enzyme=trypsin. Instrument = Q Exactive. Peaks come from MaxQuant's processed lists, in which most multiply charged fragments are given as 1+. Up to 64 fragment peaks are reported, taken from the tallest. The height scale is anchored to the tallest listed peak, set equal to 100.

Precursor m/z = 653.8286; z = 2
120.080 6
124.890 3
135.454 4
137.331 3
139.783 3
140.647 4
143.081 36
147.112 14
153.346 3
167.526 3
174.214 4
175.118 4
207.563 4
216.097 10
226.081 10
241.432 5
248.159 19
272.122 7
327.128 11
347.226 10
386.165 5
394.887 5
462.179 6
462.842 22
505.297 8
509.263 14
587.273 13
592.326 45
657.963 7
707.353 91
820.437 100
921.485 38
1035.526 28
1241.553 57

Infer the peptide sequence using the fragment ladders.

The precursor ion at m/z 653.8286 carries charge 2+, so its neutral mass is 1305.643 Da.

Starting from water plus a proton (19.018), the y series reads from the C-terminus:
y1 147.112: +128.094 = K
y2 248.159: +101.047 = T
y3 347.226: +99.067 = V
y5 505.297: +158.071 = a gap that fits A + S, or G + T (order open)
y6 592.326: +87.029 = S
y7 707.353: +115.027 = D
y8 820.437: +113.084 = L/I
y9 921.485: +101.048 = T
y10 1035.526: +114.041 = N
Subtracting the last y ion from MH+: 271.12 = a gap that fits D + R (order open)

b ions: N-terminus first, starting mass one proton (1.007):
b2 143.081: +142.074 = a mass that would fit A + A
b3 272.122: +129.041 = E
b4 386.165: +114.043 = N

That gives [142.074 Da]ENTLDS[158.071 Da]VTK; these steps do not settle the rest. L = Leu or Ile.

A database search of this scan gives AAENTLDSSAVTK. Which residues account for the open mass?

142.074 = AA (calculated 142.074)
158.071 = SA (calculated 158.069)
Total: 1305.641 Da calculated, 1305.643 Da from the precursor.

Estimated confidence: confident, 99%
Peak assignments:
  143.081 b2
  147.112 y1
  216.097 int(NT)
  248.159 y2
  272.122 b3
  347.226 y3
  386.165 b4
  505.297 y5
  509.263 y10-H2O++
  592.326 y6
  707.353 y7
  820.437 y8
  921.485 y9
  1035.526 y10